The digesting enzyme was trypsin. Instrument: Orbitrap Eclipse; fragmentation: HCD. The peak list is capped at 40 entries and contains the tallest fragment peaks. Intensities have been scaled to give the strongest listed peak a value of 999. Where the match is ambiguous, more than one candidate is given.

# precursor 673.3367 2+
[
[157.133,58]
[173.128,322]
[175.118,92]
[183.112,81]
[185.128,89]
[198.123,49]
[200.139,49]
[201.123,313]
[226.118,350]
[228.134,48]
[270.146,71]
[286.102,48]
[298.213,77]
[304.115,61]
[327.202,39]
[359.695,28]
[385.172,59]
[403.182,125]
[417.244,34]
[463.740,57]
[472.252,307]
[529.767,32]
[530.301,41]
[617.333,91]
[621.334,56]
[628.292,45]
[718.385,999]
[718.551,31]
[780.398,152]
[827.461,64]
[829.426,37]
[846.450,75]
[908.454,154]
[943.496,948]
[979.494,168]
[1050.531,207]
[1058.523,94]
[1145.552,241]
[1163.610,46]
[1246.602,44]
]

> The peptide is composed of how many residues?
Number of residues: 12.

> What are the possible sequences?
#1 VTSDPQPGFLER: 99%

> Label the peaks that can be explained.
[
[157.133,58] unassigned
[173.128,322] a2
[175.118,92] y1
[183.112,81] b2-H2O
[185.128,89] unassigned
[198.123,49] internal PQ-CO
[200.139,49] unassigned
[201.123,313] b2
[226.118,350] internal PQ
[228.134,48] unassigned
[270.146,71] b3-H2O
[286.102,48] internal TSD-H2O
[298.213,77] unassigned
[304.115,61] internal TSD
[327.202,39] unassigned
[359.695,28] y6++
[385.172,59] b4-H2O
[403.182,125] b4
[417.244,34] y3
[463.740,57] y8-NH3++
[472.252,307] y8++
[529.767,32] y9++
[530.301,41] unassigned
[617.333,91] unassigned
[621.334,56] y5
[628.292,45] b6
[718.385,999] y6
[718.551,31] unassigned
[780.398,152] unassigned
[827.461,64] unassigned
[829.426,37] y7-NH3
[846.450,75] y7
[908.454,154] unassigned
[943.496,948] y8
[979.494,168] unassigned
[1050.531,207] unassigned
[1058.523,94] y9
[1145.552,241] y10
[1163.610,46] unassigned
[1246.602,44] y11
]

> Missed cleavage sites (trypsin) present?
No.

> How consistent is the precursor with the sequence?
Error -6.3 ppm vs. calculated m/z 673.3410.

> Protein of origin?
Transmembrane protein 43 (Tmem43, G3GS14), residues 17 to 28.

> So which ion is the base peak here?
mz=718.385; ion=y6; description=the last 6 residues (PGFLER), charge 1+